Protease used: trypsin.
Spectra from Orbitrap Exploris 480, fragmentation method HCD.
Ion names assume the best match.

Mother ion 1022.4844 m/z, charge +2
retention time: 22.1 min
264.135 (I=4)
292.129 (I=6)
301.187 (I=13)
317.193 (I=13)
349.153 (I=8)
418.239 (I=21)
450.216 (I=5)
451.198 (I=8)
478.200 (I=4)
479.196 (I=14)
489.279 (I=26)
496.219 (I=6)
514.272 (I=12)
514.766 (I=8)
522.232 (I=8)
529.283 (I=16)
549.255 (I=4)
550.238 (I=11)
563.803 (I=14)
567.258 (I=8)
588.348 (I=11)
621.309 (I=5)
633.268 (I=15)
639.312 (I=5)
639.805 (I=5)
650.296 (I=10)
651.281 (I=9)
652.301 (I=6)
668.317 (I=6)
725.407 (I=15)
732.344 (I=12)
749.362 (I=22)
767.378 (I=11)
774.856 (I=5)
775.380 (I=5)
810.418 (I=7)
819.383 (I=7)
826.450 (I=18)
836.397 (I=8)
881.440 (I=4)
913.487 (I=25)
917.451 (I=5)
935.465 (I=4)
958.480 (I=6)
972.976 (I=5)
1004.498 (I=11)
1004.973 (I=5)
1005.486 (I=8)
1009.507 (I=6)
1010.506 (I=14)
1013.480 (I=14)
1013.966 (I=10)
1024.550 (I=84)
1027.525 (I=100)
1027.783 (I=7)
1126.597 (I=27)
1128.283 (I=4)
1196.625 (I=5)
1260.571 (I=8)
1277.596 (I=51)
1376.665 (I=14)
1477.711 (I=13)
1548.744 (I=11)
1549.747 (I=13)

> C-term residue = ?
R, that is, arginine.

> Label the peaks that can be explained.
264.135 a2, 292.129 b2, 317.193 y3, 349.153 b3, 418.239 y4, 479.196 b4-NH3, 489.279 y5, 496.219 b4, 514.272 y10++, 550.238 b5-NH3, 563.803 y11++, 567.258 b5, 588.348 y6, 650.296 b6-H2O, 651.281 b6-NH3, 725.407 y7, 749.362 b7-H2O, 767.378 b7, 826.450 y8, 913.487 y9, 1009.507 y10-H2O, 1010.506 y10-NH3, 1013.480 prec-H2O++, 1013.966 prec-NH3++, 1027.525 y10, 1126.597 y11, 1260.571 y12-NH3, 1277.596 y12, 1376.665 y13, 1477.711 y14, 1548.744 y15, 1549.747 y15 isotope

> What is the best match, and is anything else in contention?
QYGFATVC(+47.98)VNSTHVATAAR
Reliability: 0.90